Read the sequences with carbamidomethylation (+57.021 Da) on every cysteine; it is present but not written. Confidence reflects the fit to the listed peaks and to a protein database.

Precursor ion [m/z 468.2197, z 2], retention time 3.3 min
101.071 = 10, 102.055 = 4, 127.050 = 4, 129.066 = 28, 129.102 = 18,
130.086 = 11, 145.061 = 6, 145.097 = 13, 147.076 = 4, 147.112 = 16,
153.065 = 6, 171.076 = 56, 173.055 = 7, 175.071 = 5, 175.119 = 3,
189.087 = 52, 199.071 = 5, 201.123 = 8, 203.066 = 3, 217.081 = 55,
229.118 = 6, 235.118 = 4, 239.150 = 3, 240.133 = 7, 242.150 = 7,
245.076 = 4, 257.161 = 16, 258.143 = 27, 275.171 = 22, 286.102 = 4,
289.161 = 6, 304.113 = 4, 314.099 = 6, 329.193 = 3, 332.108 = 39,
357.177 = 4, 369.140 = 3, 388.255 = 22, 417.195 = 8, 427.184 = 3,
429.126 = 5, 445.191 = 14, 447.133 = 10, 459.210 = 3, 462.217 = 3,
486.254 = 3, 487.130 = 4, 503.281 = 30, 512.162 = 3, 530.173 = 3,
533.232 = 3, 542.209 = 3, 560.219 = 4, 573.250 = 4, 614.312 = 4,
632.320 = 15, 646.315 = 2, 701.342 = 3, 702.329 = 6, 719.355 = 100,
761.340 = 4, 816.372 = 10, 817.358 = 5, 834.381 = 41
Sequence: TDSEDLQK (prob. 99%)
PTMs: none
Formula: C37H62N10O18
Theoretical neutral mass: 934.4244 Da
Error: +0.5 ppm
Backbone bonds with an ion: 7 of 7
Ions assigned: 147.11 = y1; 275.17 = y2; 388.26 = y3; 503.28 = y4; 632.32 = y5; 719.36 = y6; 834.38 = y7; 217.08 = b2; 304.11 = b3; 129.10 = y1-H2O; 130.09 = y1-NH3; 257.16 = y2-H2O; 258.14 = y2-NH3; 486.25 = y4-NH3; 614.31 = y5-H2O; 701.34 = y6-H2O; 702.33 = y6-NH3; 816.37 = y7-H2O; 817.36 = y7-NH3; 199.07 = b2-H2O; 286.10 = b3-H2O; 530.17 = b5-H2O; 189.09 = a2; 459.21 = parent-H2O^2+; 175.07 = int DS-CO; 201.12 = int DL-CO; 203.07 = int DS; 229.12 = int DL; 242.15 = int LQ; 245.08 = int ED; 314.10 = int DSE-H2O; 332.11 = int DSE; 357.18 = int DLQ; 445.19 = int SEDL; 447.13 = int DSED; 101.07 = Imm-Q; 102.06 = Imm-E

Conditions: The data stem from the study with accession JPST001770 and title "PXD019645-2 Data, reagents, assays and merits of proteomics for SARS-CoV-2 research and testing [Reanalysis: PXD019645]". Proteins were subjected to digestion with trypsin. Instrument: Orbitrap Fusion Lumos.